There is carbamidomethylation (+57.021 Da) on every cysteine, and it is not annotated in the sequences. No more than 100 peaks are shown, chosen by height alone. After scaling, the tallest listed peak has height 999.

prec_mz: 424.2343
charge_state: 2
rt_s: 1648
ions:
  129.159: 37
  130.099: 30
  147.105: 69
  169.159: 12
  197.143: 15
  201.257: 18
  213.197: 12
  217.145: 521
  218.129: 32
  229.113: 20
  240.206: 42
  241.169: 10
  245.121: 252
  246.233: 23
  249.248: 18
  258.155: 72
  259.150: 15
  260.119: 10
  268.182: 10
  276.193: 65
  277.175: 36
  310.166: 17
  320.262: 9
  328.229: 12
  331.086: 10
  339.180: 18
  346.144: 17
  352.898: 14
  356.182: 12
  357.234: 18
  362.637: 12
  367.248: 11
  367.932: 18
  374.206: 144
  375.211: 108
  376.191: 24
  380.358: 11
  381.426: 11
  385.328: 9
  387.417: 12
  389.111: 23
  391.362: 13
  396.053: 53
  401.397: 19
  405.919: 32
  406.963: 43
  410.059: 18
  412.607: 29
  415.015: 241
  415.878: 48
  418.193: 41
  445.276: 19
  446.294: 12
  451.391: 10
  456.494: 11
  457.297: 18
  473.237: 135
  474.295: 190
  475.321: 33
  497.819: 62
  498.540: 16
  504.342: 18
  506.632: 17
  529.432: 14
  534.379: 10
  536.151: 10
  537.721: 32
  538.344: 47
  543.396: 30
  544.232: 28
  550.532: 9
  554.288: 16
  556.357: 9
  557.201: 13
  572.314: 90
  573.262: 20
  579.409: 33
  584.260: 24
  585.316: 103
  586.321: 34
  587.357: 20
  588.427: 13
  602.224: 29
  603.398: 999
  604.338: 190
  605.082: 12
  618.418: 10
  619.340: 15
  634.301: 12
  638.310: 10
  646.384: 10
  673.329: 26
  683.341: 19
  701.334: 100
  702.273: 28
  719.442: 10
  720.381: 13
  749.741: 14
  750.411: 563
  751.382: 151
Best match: PFEVVEK
Confidence: 0.99
Also possible: n/a
Calculated mass: 846.4487 Da
Precursor mass error: +6.3 ppm
Cleavages seen: 6 of 6
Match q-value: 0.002
Measured neutral mass: 846.454 Da
Fragment matches: b2 at 245.121 | y2-H2O at 258.155 | FEV internal at 376.191 | b4 at 473.237 | y4 at 474.295 | b5-H2O at 554.288 | b5 at 572.314 | y5-H2O at 585.316 | y5-H2O 13C at 586.321 | b6-H2O at 683.341 | b6 at 701.334 | y6 at 750.411

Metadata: Recorded for this sample: run type: standard; material: synthetic tryptic peptide pool. Peptides were fragmented with CID and the spectra were recorded on Orbitrap Fusion ETD. Origin: chemical peptide synthesis.